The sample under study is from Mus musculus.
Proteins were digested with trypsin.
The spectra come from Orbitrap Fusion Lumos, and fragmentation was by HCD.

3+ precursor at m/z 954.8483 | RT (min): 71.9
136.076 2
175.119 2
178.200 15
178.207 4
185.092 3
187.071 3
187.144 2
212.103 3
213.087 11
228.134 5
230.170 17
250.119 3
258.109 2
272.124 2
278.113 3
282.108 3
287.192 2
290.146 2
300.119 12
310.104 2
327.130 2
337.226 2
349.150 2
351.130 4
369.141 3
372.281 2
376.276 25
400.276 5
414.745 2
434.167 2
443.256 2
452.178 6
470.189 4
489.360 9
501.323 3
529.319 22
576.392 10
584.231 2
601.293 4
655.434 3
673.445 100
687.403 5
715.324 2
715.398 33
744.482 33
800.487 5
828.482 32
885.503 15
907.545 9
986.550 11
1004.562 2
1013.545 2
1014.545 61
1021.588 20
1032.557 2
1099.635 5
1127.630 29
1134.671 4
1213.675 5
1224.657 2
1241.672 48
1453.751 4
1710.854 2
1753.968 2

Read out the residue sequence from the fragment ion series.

For the precursor at m/z 954.8483 in charge state 3+, the neutral mass is 2861.523 Da.

The y series is read from the C-terminus and starts from water plus a proton (19.018):
y1 376.276: +357.258 = K(+229.16)
y2 489.360: +113.084 = L/I
y3 576.392: +87.032 = S
y4 673.445: +97.053 = P
y5 744.482: +71.037 = A
y6 907.545: +163.063 = Y
y7 1021.588: +114.043 = N
y8 1134.671: +113.083 = L/I
Step from the last y ion to MH+: 1727.86 = a gap (residues unknown)

b series, read from the N-terminus, starting from a proton (1.007):
b1 287.192: +286.185 = G with the terminal +229.16
b2 400.276: +113.084 = L/I
b3 529.319: +129.043 = E
b4 715.398: +186.079 = W
b5 828.482: +113.084 = L/I
b6 885.503: +57.021 = G
b7 1014.545: +129.042 = E
b8 1127.630: +113.085 = L/I
b9 1241.672: +114.042 = N
b11 1453.751: +212.079 = a mass that would fit D + P

The complement of y 1134.671 lies 275.12 from b 1453.751: a mass that would fit F + Q

That gives (+229.16)-GLEWLGELN(212.079 Da)(275.12 Da)LNYAPSLK(+229.16); these steps do not settle the rest. L = Leu or Ile.

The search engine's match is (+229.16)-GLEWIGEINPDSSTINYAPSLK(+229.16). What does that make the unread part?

PD weighs 212.080, for the gap of 212.079.
SST weighs 275.112, for the gap of 275.12.
Peptide mass: 2861.522 Da (calculated).

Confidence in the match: 99%
Assigned peaks: [(376.276, "y1+"), (489.360, "y2+"), (576.392, "y3+"), (673.445, "y4+"), (337.226, "y4++"), (744.482, "y5+"), (907.545, "y6+"), (1021.588, "y7+"), (1134.671, "y8+"), (287.192, "b1+"), (400.276, "b2+"), (529.319, "b3+"), (715.398, "b4+"), (828.482, "b5+"), (885.503, "b6+"), (1014.545, "b7+"), (1127.630, "b8+"), (1241.672, "b9+"), (1453.751, "b11+"), (655.434, "y4-H2O+"), (1004.562, "y7-NH3+"), (1224.657, "b9-NH3+"), (1710.854, "b14-H2O+"), (372.281, "a2+"), (501.323, "a3+"), (687.403, "a4+"), (800.487, "a5+"), (986.550, "a7+"), (1099.635, "a8+"), (1213.675, "a9+"), (185.092, "int PS"), (187.071, "int GE"), (212.103, "int NP"), (213.087, "int PD"), (228.134, "int IN"), (250.119, "int NY-CO"), (278.113, "int NY"), (282.108, "int PDS-H2O"), (300.119, "int PDS"), (327.130, "int NPD"), (349.150, "int NYA"), (136.076, "immonium Y"), (230.170, "whole tag")]